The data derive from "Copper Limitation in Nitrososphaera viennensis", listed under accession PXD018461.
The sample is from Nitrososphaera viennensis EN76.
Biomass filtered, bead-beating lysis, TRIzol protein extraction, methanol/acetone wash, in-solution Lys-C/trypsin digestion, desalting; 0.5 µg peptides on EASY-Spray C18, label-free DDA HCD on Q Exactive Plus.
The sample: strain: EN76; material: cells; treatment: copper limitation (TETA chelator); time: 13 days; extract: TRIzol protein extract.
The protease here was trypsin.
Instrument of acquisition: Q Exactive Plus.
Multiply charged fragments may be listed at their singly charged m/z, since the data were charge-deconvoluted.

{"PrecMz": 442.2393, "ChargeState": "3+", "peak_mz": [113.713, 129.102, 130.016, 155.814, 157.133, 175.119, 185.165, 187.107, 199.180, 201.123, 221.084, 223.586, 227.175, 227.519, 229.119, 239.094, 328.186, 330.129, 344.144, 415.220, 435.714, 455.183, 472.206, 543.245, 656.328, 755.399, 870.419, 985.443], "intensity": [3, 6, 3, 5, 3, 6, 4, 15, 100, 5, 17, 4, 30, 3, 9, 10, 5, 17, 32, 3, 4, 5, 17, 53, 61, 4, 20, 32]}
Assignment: ILIDDVLAHC[+57.0215]R
Match confidence: very strong, 99%
Other possibilities: none
Modified residues: carbamidomethylation on C10
Chemical formula: C57H97N17O17S
Precursor error: -0.6 ppm
Explained intensity: 84%
Backbone bonds with an ion: 8 of 10
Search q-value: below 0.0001
Protein's organism: Nitrososphaera viennensis
Annotation: 175.12 (y1+); 199.18 (a2+); 201.12 (int ID-CO); 227.18 (b2+); 229.12 (int ID); 328.19 (int DVL); 330.13 (int DDV); 344.14 (int IDD); 435.71 (y7++); 455.18 (y3-NH3+); 472.21 (y3+); 543.25 (y4+); 656.33 (y5+); 755.40 (y6+); 870.42 (y7+); 985.44 (y8+)